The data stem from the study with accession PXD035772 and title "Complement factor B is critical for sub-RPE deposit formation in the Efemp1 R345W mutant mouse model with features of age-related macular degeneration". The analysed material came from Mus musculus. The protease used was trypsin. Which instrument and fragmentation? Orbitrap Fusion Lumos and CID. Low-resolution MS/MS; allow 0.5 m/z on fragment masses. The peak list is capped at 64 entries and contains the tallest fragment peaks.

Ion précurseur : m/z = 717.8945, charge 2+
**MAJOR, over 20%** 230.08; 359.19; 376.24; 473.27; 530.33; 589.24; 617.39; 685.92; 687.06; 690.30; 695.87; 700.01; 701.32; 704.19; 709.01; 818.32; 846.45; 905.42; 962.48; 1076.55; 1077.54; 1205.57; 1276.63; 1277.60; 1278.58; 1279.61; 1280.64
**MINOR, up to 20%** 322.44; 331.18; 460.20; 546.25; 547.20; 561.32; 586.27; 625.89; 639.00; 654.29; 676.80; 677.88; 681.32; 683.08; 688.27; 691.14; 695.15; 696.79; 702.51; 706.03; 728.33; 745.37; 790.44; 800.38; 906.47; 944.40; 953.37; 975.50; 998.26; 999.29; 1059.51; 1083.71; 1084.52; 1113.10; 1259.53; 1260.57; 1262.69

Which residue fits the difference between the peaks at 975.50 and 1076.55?
The observed gap, 101.05, agrees with the residue mass of threonine (T), 101.05.

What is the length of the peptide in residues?
Number of residues: 9.

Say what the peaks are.
709.01 -> precursor-H2O++; 1076.55 -> y8; 617.39 -> y4; 846.45 -> y6; 589.24 -> b3; 530.33 -> y3; 905.42 -> b6; 473.27 -> y2; 818.32 -> b5; 962.48 -> b7; 359.19 -> b1; 690.30 -> b4; 1077.54 -> y8 isotope; 376.24 -> y1; 975.50 -> y7; 944.40 -> b7-H2O; 331.18 -> a1; 745.37 -> y5; 460.20 -> b2; 561.32 -> a3; 906.47 -> b6 isotope; 800.38 -> b5-H2O; 691.14 -> b4 isotope; 1059.51 -> b8

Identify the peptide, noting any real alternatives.
[TMT6plex]-ETETQSGPK[TMT6plex], probability 0.99

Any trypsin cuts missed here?
No missed sites.

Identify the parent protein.
tRNA 2'-phosphotransferase 1 (Trpt1, Q8K3A2), residues 229 to 237.

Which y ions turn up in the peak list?
y1, y2, y3, y4, y5, y6, y7 and y8.